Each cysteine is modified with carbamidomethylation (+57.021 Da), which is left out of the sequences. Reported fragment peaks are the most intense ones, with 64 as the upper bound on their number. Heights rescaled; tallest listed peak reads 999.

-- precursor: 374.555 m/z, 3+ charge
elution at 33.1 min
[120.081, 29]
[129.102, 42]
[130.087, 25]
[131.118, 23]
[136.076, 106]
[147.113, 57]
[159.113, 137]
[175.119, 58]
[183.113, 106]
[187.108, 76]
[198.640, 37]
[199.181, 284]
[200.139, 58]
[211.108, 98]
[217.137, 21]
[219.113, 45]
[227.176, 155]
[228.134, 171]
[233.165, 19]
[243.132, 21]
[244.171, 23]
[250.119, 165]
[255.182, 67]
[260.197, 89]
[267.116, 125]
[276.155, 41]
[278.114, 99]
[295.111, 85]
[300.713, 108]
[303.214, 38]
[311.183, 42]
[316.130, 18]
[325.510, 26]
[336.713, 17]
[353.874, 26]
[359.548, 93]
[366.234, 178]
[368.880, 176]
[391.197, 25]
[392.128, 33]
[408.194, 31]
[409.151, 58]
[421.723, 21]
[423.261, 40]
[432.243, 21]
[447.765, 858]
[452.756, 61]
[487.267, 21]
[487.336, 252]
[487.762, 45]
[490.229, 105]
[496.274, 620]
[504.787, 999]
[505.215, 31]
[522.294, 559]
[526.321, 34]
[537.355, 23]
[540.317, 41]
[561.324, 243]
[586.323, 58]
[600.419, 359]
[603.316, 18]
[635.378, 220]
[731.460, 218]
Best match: LNYMLLAKR (confidence 99%)
Chemical formula: C51H88N14O12S | Intensity explained: 67% | Stretches of unproven order: L6-A7
Assigned peaks: 175.119 y1, 303.214 y2, 487.336 y4, 244.171 y4^2, 600.419 y5, 300.713 y5^2, 731.460 y6, 366.234 y6^2, 447.765 y7^2, 504.787 y8^2, 228.134 b2, 391.197 b3, 496.274 y8-NH3^2, 211.108 b2-NH3, 505.215 b4-NH3, 200.139 a2, 368.880 prec-NH3^3, 199.181 int(LL-CO), 227.176 int(LL), 250.119 int(NY-CO), 267.116 int(YM-CO), 278.114 int(NY), 295.111 int(YM), 408.194 int(YML), 409.151 int(NYM), 136.076 immonium Y

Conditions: Spectra were acquired by HCD fragmentation. Source: synthetic peptides.